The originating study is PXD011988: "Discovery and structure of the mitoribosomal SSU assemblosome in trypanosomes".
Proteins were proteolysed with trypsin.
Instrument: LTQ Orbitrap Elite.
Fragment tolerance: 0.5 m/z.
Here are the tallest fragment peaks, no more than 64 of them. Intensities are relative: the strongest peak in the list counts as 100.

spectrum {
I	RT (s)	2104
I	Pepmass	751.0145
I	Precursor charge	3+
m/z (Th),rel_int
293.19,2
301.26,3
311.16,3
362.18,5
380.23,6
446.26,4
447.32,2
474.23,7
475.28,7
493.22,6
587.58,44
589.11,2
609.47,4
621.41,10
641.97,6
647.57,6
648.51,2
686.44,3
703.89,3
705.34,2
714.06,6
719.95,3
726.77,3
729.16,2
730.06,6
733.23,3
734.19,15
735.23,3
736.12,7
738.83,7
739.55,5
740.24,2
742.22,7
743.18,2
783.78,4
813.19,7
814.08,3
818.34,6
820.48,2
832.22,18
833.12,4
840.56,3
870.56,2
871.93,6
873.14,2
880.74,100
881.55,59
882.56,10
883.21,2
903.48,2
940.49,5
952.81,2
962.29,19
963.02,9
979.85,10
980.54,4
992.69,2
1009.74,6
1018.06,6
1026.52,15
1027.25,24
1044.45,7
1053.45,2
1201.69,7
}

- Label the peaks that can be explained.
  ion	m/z
y5	609.47
y8	940.49
y12²⁺	705.34
y13²⁺	734.19
y15²⁺	832.22
y16²⁺	880.74
y16³⁺	587.58
y17²⁺	962.29
y18²⁺	1026.52
b5	589.11
b6	686.44
b3-H2O	311.16
b4-H2O	474.23
b9-H2O	980.54
b18-H2O²⁺ or b18-NH3²⁺	979.85

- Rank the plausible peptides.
  QAEYPPVGRPTDAMEFGEEK 99%

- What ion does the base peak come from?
  m/z 880.74: y16²⁺, the last 16 residues (PPVGRPTDAMEFGEEK), charge 2+.

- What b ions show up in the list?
  b5 and b6.